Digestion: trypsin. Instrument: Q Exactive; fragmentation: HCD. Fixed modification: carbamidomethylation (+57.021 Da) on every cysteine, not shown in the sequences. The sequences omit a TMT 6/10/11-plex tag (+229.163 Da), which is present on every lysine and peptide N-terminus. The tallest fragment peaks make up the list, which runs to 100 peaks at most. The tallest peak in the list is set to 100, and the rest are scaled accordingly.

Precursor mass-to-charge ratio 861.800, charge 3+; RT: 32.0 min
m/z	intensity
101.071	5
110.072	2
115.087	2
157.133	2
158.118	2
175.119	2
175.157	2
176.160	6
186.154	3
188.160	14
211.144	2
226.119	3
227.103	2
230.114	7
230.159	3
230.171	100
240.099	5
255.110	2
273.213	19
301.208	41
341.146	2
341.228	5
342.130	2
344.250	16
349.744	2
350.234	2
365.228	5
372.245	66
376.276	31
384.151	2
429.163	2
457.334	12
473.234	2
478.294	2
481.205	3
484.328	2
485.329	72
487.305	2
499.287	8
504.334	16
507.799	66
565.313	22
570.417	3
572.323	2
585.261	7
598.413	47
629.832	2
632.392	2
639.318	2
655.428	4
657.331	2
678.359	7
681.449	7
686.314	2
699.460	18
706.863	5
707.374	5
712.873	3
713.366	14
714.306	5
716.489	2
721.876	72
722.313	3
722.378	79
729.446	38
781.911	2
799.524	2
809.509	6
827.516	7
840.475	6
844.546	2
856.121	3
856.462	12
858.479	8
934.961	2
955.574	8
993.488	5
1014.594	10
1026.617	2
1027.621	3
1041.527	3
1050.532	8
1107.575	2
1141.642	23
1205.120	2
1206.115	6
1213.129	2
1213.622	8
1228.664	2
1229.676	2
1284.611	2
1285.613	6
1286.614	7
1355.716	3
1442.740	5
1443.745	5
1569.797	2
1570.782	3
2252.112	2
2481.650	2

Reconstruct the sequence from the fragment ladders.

Charge 3+ and m/z 861.800 put the neutral mass of the precursor at 2582.378 Da.

y ladder, starting at 19.018 for water plus a proton, read from the C-terminus:
y1 376.276: +357.258 = K(+229.16)
y2 504.334: +128.058 = Q
y3 632.392: +128.058 = Q
y4 729.446: +97.054 = P
y5 858.479: +129.033 = E
y6 1014.594: +156.115 = R
y? 1355.716: +341.122 = an unresolved gap
y? 1442.740: +87.024 = S
Between the last y ion and the whole peptide (MH+): 1140.65 = an unresolved gap

b ladder, read from the N-terminal end, beginning with a proton (1.007):
b1 301.208: +300.201 = A with the terminal +229.16
b2 372.245: +71.037 = A
b3 485.329: +113.084 = L/I
b4 598.413: +113.084 = L/I
b5 699.460: +101.047 = T
b6 827.516: +128.056 = Q
b7 955.574: +128.058 = Q
b8 1026.617: +71.043 = A
b9 1141.642: +115.025 = D
b10 1228.664: +87.022 = S
b? 1569.797: +341.133 = an unresolved gap

Combined: AALLTQQADS<gap 341.133>REPQQK. These steps give only the mass of each gap. L is written for L/I.

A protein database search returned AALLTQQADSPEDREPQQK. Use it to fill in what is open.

341.133 Da is PED, whose residues add up to 341.122.
Its calculated mass is 2582.371 Da, and the precursor gives 2582.378.

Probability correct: 99%
Ion assignments:
m/z 230.171: tag ion
m/z 722.378: y10^2 iso1
m/z 721.876: y10^2
m/z 485.329: b3
m/z 507.799: y6^2
m/z 372.245: b2
m/z 598.413: b4
m/z 301.208: b1
m/z 729.446: y4
m/z 376.276: y1
m/z 1141.642: b9
m/z 565.313: y7^2
m/z 273.213: a1
m/z 699.460: b5
m/z 344.250: a2
m/z 504.334: y2
m/z 713.366: y10-NH3^2
m/z 457.334: a3
m/z 1014.594: y6
m/z 858.479: y5
m/z 955.574: b7
m/z 499.287: y6-NH3^2
m/z 827.516: b6
m/z 678.359: y9^2
m/z 230.114: int. TQ
m/z 681.449: b5-H2O
m/z 809.509: b6-H2O
m/z 840.475: y5-H2O
m/z 1443.745: y10 iso1
m/z 993.488: y15^2
m/z 365.228: y4^2
m/z 101.071: immonium Q
m/z 1442.740: y10
m/z 712.873: y10-H2O^2
m/z 856.121: prec-NH3^3
m/z 226.119: int. PQ
m/z 1041.527: y16-NH3^2
m/z 570.417: a4
m/z 1355.716: y9
m/z 629.832: y8^2
m/z 1569.797: b13
m/z 799.524: a6
m/z 342.130: int. PED
m/z 487.305: y2-NH3
m/z 1026.617: b8
m/z 1229.676: b10 iso1
m/z 429.163: int. DSPE
m/z 227.103: int. PE
m/z 1228.664: b10
m/z 632.392: y3